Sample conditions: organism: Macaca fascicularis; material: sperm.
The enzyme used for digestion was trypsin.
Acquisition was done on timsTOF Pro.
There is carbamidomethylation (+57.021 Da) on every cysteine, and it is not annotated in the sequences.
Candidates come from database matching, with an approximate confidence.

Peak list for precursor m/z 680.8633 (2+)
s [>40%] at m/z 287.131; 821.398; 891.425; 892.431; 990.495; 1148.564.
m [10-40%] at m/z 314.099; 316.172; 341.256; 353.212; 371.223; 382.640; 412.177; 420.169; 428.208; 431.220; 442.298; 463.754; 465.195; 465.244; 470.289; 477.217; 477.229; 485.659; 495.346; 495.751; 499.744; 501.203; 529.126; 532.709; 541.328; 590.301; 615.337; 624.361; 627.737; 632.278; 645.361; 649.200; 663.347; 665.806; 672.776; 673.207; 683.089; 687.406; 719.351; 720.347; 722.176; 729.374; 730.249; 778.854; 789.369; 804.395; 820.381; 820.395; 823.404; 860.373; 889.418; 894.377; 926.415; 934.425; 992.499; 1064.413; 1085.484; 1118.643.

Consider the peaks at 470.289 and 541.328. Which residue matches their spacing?
gap=71.039; residue=alanine (A); residue mass=71.037

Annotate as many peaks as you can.
477.229: y4 | 590.301: y5 | 719.351: y6 | 820.395: y7 | 891.425: y8 | 990.495: y9 | 495.751: y9^2 | 1148.564: y11 | 371.223: b4 | 470.289: b5 | 541.328: b6 | 353.212: b4-H2O | 624.361: b7-H2O | 442.298: a5 | 892.431: y8 13C

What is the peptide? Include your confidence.
1) LVSAVATEISQDK	99%

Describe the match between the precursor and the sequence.
Theory gives m/z 680.8696; the error is then -9.2 ppm.

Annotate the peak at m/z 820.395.
You are looking at y7 at m/z 820.395, which corresponds to the last 7 residues (TEISQDK), charge 1+.

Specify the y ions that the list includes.
y4, y5, y6, y7, y8, y9 and y11.

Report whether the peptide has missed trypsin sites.
No missed cleavages.